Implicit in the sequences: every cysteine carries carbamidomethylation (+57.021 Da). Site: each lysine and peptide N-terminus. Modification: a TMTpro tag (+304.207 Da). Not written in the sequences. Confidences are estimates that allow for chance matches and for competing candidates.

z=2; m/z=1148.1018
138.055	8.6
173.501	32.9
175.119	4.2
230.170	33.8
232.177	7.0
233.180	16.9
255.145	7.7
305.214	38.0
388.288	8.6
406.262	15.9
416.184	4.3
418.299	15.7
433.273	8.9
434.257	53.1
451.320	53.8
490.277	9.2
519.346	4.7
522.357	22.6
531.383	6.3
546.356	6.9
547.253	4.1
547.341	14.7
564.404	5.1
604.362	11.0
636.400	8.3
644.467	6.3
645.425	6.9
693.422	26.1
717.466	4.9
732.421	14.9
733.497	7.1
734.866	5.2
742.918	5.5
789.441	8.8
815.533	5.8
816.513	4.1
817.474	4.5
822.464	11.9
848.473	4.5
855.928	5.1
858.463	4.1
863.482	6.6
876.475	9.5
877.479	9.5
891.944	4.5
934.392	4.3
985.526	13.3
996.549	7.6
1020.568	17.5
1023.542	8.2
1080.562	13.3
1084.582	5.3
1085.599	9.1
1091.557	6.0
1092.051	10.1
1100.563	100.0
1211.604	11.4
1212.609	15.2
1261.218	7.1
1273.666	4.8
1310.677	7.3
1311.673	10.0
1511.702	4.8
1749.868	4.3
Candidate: ELGQGSFGMVYEGNAK (0.99)
Chemical formula: C89[13C]14H161N21[15N]4O31S; Error: +1.2 ppm; Intensity explained: 47%; Bond coverage: 15 of 15; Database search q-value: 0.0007; Measured neutral mass: 2294.189 Da; Order taken from the database: none
Labelled peaks:
- 451.320: y1
- 522.357: y2
- 636.400: y3
- 693.422: y4
- 822.464: y5
- 985.526: y6
- 434.257: b1
- 547.341: b2
- 604.362: b3
- 732.421: b4
- 789.441: b5
- 876.475: b6
- 1023.542: b7
- 1080.562: b8
- 1211.604: b9
- 1310.677: b10
- 858.463: b6-H2O
- 406.262: a1
- 519.346: a2
- 305.214: intact tag
- 877.479: b6 M+1
- 1212.609: b9 M+1
- 1311.673: b10 M+1

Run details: The sample under study is from Rattus norvegicus. Conditions of this sample: material: whole brain. Proteins were cut into peptides with trypsin. Precursors were fragmented using HCD; instrument: Orbitrap Fusion.